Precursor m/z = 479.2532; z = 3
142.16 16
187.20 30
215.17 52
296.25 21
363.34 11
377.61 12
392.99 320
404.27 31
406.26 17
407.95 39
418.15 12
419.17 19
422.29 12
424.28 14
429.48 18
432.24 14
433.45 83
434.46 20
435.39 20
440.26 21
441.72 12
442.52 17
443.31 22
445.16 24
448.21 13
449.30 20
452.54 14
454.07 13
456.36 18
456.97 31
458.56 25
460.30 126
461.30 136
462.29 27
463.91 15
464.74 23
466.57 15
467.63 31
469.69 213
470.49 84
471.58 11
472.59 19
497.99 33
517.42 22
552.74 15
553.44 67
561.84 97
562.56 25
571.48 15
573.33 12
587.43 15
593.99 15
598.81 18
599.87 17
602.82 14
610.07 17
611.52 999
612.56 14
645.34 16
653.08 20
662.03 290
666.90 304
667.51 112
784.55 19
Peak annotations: none made
Best hit: no peptide assigned
Neutral mass: 1434.738 Da

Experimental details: Sampled organism(s): Magallana gigas. Enzyme: trypsin. The technique used to fragment the peptides was CID. Expect fragment mass errors of up to 0.5 m/z.